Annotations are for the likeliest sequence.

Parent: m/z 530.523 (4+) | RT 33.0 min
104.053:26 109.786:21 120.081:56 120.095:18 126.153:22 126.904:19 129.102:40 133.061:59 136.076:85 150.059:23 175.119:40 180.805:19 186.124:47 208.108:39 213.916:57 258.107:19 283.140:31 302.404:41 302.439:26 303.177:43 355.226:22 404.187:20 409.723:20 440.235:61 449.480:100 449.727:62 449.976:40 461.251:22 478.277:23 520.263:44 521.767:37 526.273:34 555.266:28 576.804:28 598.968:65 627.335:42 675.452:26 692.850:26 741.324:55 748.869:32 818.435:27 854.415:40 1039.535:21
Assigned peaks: {"imm(M)": 104.053, "y1": 175.119, "b2-H2O": 208.108, "int(PGQ)": 283.140, "y3": 303.177, "y4": 440.235, "y16(4+)": 449.480, "y16(4+) iso1": 449.727, "y16(4+) iso2": 449.976, "b5-H2O": 461.251, "y9(2+)": 520.263, "precursor-NH3(4+)": 526.273, "y5": 555.266, "y10(2+)": 576.804, "y16(3+)": 598.968, "y11(2+)": 627.335, "y12(2+)": 692.850, "y7": 741.324, "y8": 854.415, "y9": 1039.535}
Candidates, best first:
1. QPVPGQQMTLK[Carbamidomethyl]IEGDHGAR 0.90
Mods: carbamidomethylation on K11; Protein match: Complement C3 (C3, P01024); Position in protein: 574-592; Order taken from the database: Q1-V3, P4-Q7, E13-G14, G17-A18

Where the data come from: Source organism: Homo sapiens. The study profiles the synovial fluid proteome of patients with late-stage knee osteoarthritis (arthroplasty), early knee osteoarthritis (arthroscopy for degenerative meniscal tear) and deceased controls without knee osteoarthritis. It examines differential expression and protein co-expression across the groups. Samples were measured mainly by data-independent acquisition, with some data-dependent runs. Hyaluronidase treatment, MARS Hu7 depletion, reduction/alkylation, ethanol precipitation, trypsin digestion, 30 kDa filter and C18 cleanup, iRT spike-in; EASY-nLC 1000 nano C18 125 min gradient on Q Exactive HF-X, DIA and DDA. Experimental condition: material: synovial fluid; clinical group: knee osteoarthritis. Cleavage enzyme: trypsin. Instrument: Q Exactive HF-X (fragmentation by HCD).